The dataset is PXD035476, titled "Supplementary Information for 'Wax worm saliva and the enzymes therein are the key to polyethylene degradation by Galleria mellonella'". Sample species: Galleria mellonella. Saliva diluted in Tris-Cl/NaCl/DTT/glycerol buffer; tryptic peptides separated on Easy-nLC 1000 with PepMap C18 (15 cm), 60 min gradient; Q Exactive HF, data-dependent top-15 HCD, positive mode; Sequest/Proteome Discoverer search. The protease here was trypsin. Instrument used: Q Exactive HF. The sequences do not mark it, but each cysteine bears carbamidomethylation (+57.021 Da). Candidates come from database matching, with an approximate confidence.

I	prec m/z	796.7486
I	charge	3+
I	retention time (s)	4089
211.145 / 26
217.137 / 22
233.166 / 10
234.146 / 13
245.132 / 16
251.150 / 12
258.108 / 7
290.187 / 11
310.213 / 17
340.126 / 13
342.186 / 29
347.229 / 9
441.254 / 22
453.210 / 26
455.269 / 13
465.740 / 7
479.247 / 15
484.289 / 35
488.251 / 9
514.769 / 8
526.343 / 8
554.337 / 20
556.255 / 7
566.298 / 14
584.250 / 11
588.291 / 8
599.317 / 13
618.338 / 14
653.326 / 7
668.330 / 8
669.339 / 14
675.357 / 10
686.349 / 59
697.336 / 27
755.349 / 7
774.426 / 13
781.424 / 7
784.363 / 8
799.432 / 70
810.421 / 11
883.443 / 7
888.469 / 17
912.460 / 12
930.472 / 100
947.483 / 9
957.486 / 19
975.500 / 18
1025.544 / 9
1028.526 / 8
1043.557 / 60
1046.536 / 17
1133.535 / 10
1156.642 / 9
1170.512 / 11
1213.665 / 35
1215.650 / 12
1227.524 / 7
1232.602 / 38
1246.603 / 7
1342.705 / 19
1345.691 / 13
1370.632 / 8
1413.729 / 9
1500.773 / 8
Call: VPIMIGYNSAEGLLMLSDHLSK 45% or VPLMIGYNSAEGLLMLSDHLSK 45% or PVIMIGYNSAEGLLMLSDHLSK 5%
Measured neutral mass: 2387.224 Da
Assigned peaks (best match):
930.47,y8
799.43,y7
1043.56,y9
686.35,y6
1232.60,b12
484.29,y4
1213.67,y11
342.19,int(PIM)
453.21,int(LSDH)
211.15,int(PI)
217.14,int(IM-CO)
441.25,b4
554.34,b5
1342.71,y12
957.49,b9-H2O
975.50,b9
1046.54,b10
310.21,b3
888.47,b8
245.13,int(IM)
599.32,y5
774.43,b7
455.27,int(PIMI)
1345.69,b13
234.15,y2
340.13,int(SDH)
251.15,int(HL)
912.46,y8-H2O
675.36,int(PIMIGY)
347.23,y3
1156.64,y10
1025.54,y9-H2O
526.34,a5
1500.77,y14
1028.53,b10-H2O
781.42,y7-H2O
258.11,int(AEG)
465.74,y8²⁺